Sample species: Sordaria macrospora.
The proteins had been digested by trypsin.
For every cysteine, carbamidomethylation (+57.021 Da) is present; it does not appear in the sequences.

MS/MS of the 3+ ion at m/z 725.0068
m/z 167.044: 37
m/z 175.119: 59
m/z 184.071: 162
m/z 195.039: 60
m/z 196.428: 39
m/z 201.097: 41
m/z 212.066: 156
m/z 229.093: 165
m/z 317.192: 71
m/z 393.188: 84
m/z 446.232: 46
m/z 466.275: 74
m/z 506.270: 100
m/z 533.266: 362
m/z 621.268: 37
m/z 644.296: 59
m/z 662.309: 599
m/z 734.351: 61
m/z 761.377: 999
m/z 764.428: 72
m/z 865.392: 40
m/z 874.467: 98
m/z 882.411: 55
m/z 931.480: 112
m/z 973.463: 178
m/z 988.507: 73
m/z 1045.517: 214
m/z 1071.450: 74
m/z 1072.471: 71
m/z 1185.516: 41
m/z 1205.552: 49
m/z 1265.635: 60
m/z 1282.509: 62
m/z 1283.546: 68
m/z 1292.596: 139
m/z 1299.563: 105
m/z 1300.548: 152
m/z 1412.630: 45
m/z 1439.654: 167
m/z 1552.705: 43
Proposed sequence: NNPTGHIFSCGGGIVESEAAR - 0.99
Modifications: only the fixed ones | Calculated mass: 2172.0018 Da | Protein match: Pentafunctional AROM polypeptide (SMACR_02366, A0A8S8ZL03) | Residues: 927-947 | Taxon: Sordaria macrospora | Precursor neutral mass: 2171.999 Da | Stretches of unproven order: P3-H6
Peak identities:
m/z 167.044: 37 (?)
m/z 175.119: 59 (y1)
m/z 184.071: 162 (?)
m/z 195.039: 60 (?)
m/z 196.428: 39 (?)
m/z 201.097: 41 (a2)
m/z 212.066: 156 (b2-NH3)
m/z 229.093: 165 (b2)
m/z 317.192: 71 (y3)
m/z 393.188: 84 (internal PTGH)
m/z 446.232: 46 (y4)
m/z 466.275: 74 (?)
m/z 506.270: 100 (internal PTGHI)
m/z 533.266: 362 (y5)
m/z 621.268: 37 (b6)
m/z 644.296: 59 (y6-H2O)
m/z 662.309: 599 (y6)
m/z 734.351: 61 (b7)
m/z 761.377: 999 (y7)
m/z 764.428: 72 (?)
m/z 865.392: 40 (y17-NH3²⁺)
m/z 874.467: 98 (y8)
m/z 882.411: 55 (?)
m/z 931.480: 112 (y9)
m/z 973.463: 178 (?)
m/z 988.507: 73 (y10)
m/z 1045.517: 214 (y11)
m/z 1071.450: 74 (?)
m/z 1072.471: 71 (?)
m/z 1185.516: 41 (b11)
m/z 1205.552: 49 (y12)
m/z 1265.635: 60 (?)
m/z 1282.509: 62 (b13-NH3)
m/z 1283.546: 68 (?)
m/z 1292.596: 139 (y13)
m/z 1299.563: 105 (b13)
m/z 1300.548: 152 (?)
m/z 1412.630: 45 (b14)
m/z 1439.654: 167 (y14)
m/z 1552.705: 43 (?)